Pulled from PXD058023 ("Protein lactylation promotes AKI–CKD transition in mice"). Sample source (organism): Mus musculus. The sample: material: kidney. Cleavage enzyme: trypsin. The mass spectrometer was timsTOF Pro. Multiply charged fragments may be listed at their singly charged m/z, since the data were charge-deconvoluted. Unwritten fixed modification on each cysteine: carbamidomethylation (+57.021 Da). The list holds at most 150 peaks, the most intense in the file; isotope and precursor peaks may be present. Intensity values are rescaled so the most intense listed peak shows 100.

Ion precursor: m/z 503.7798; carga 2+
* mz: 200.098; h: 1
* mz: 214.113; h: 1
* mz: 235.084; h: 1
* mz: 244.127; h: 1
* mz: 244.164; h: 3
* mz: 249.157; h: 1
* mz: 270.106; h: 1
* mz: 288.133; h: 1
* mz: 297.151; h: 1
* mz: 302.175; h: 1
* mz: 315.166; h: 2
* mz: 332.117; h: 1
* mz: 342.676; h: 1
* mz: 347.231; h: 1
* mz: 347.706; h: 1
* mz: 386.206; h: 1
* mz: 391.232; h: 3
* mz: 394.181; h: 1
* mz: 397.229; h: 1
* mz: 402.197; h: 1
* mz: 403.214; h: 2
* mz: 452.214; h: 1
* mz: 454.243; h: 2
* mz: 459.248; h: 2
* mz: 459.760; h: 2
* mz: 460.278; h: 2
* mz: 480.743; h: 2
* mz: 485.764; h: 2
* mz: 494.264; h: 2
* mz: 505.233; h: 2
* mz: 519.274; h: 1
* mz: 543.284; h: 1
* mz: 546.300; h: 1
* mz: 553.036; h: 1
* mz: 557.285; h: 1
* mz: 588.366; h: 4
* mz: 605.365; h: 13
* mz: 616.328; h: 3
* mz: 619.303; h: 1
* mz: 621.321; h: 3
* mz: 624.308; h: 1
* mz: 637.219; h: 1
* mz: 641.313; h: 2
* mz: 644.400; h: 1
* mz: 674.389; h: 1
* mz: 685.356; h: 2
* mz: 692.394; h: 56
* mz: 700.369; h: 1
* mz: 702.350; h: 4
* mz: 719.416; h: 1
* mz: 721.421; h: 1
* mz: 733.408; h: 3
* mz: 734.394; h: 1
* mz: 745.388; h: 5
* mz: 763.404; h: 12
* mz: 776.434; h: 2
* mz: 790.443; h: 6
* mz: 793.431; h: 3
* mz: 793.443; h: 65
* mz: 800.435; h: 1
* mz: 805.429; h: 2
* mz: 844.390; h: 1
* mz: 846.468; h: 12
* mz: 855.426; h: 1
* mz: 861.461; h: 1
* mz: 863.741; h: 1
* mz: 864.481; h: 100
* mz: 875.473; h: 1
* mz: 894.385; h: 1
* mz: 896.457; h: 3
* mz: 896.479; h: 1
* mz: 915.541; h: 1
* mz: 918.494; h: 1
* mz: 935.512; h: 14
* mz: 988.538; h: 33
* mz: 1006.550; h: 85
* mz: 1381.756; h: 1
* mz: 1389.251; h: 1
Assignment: AAATSK(hib)FPK
Assignment confidence: 90%
Lower-ranked matches: none in contention
Chemical formula: C46H75N11O14 | Precursor mass error: -4.4 ppm | Intensity explained: 74% | Backbone bonds with an ion: 7 of 8 | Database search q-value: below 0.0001 | Species: Mus musculus | Order not fixed by the main ion series: P8-K9
What each peak is: 244.164 is y2; 391.232 is y3; 605.365 is y4; 692.394 is y5; 793.443 is y6; 397.229 is y6^2+; 864.481 is y7; 935.512 is y8; 315.166 is b4; 402.197 is b5; 616.328 is b6; 674.389 is y5-H2O; 846.468 is y7-H2O; 918.494 is y8-NH3; 297.151 is b4-H2O; 745.388 is b7-H2O; 1006.550 is precursor; 244.127 is int(AAT)